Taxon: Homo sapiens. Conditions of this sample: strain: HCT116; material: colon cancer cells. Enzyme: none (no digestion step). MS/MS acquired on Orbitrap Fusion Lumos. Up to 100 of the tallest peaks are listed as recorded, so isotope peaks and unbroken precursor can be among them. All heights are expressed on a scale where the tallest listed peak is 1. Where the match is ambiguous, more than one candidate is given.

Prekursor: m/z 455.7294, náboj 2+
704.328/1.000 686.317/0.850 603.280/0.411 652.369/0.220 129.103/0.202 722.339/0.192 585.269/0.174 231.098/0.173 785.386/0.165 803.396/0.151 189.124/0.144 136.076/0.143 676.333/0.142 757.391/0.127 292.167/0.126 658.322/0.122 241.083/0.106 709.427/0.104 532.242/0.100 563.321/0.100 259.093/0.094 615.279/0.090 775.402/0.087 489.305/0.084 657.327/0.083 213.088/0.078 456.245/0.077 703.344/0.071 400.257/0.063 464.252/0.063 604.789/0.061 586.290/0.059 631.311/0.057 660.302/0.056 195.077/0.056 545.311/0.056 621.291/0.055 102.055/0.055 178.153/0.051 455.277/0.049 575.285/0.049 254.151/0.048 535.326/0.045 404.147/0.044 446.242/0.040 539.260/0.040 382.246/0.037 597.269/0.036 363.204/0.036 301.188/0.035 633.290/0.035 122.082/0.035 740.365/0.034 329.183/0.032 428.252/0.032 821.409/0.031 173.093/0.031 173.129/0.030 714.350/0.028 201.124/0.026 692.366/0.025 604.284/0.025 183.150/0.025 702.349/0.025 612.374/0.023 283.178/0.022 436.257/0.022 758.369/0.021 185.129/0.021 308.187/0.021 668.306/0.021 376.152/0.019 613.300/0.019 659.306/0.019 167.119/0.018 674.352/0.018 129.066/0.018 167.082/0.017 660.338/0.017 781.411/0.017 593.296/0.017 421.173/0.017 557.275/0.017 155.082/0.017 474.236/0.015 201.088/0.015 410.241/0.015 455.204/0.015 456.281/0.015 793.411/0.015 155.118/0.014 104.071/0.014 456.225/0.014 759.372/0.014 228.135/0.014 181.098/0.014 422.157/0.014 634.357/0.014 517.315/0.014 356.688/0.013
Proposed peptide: EEYKATVA
Estimated probability: 0.99
Not ruled out: n/a
Molecular formula: C40H63N9O15 | Monoisotopic mass: 909.4444 Da | Explained intensity: 47% | Bond coverage: 6 of 7 | Species: Homo sapiens | Neutral mass: 909.444 Da | Order taken from the database: K4-A5
Interpreted peaks: 704.328 b6-H2O | 603.280 b5-H2O | 652.369 y6 | 722.339 b6 | 231.098 a2 | 803.396 b7-H2O | 189.124 y2 | 136.076 immonium Y | 292.167 int YK | 241.083 b2-H2O | 532.242 b4-H2O | 259.093 b2 | 489.305 y5 | 400.257 int KATV | 464.252 int YKAT | 621.291 b5 | 102.055 a1 | 404.147 b3-H2O | 363.204 int YKA | 301.188 int KAT | 821.409 b7 | 173.093 int AT | 173.129 int TV-CO | 201.124 int TV | 604.284 b5-H2O M+1 | 283.178 int KAT-H2O | 781.411 y7 | 593.296 a5 | 155.082 int AT-H2O | 793.411 a7 | 422.157 b3 | 634.357 y6-H2O